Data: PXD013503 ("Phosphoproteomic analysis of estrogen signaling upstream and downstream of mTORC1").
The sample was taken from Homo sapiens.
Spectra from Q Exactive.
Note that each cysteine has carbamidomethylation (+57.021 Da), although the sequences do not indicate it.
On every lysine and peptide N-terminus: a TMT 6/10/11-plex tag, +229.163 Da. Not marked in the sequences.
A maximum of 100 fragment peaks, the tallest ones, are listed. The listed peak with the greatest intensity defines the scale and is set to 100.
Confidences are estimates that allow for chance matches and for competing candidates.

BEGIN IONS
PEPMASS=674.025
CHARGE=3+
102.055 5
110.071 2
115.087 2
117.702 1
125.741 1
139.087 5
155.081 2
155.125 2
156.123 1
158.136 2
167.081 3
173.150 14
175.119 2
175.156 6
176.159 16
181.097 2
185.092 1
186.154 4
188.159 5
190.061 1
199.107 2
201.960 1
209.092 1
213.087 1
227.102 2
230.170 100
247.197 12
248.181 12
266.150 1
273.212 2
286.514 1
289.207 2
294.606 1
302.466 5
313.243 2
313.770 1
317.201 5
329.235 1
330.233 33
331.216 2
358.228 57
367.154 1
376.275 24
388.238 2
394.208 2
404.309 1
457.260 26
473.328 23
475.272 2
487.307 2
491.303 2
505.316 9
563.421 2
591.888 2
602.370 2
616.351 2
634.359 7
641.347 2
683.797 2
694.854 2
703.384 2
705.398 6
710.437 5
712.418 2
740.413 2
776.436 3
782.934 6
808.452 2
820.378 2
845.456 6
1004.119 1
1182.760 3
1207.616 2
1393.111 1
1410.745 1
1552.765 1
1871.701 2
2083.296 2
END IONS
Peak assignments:
y1 +K: 376.275
y2 +E: 505.316
y3 +E: 634.359
y4 +A: 705.398
y5 +A: 776.436
b1 +Q: 358.228
b6: 808.452
y2-H2O: 487.307
y3-H2O: 616.351
y6-H3PO4: 845.456
y13-H3PO4 2+: 782.934
a1: 330.233
internal PPA: 266.150
internal PPAQ: 394.208
Imm-E: 102.055
cleaved tag: 230.170
Peptide matches:
* QPPAQGLRS(ph)AAEEK [0.99]
Modifications: phosphorylation on S9
Theoretical neutral mass: 2019.0556 Da
Explained intensity: 55%
Bonds covered: 7 of 13
Protein: Reduced folate transporter (SLC19A1, P41440)
Location: 466-479
Precursor neutral mass: 2019.053 Da
Order taken from the database: P2-G6, L7-S9